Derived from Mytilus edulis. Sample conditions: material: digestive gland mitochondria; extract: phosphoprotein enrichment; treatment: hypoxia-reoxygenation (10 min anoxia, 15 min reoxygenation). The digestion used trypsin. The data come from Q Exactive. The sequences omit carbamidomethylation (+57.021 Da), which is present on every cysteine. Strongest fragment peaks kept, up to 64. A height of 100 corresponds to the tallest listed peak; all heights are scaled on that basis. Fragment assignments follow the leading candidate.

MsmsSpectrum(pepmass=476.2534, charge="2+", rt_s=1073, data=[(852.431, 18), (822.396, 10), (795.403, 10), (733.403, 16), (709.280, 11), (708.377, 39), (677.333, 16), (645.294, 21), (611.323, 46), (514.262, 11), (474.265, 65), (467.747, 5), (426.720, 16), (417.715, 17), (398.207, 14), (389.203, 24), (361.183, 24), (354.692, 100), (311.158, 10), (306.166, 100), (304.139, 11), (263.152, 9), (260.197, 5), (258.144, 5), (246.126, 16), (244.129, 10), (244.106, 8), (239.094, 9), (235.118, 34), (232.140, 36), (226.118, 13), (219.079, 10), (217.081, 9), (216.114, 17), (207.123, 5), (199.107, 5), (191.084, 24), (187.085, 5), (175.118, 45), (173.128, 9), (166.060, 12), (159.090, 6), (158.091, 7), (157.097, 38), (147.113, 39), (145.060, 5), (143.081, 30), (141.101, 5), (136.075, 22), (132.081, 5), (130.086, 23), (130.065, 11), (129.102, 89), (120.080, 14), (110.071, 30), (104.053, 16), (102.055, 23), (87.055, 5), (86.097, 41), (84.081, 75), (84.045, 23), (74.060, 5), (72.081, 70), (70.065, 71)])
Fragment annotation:
mz,ion
70.065,Imm-P
72.081,Imm-V
84.045,Imm-E-H2O
86.097,Imm-L/I
102.055,Imm-E
110.071,Imm-H
129.102,a2
145.060,int(GS)
157.097,b2
158.091,y1-NH3
175.118,y1
207.123,int(PH-CO)
226.118,b3-H2O
232.140,y2
235.118,int(PH)
244.129,b3
306.166,y5++
354.692,y6++
361.183,y3
398.207,y7++
417.715,y8-H2O++
426.720,y8++
474.265,y4
611.323,y5
708.377,y6
795.403,y7
852.431,y8
Peptide candidates:
1. VGSPHLEGR (prob. 0.99)
Modified residues: none
Elemental formula: C40H66N14O13
Precursor mass error: -1.2 ppm
Explained intensity: 65%
Cleavages seen: 8 of 8
Neutral mass: 950.492 Da
Stretches of unproven order: none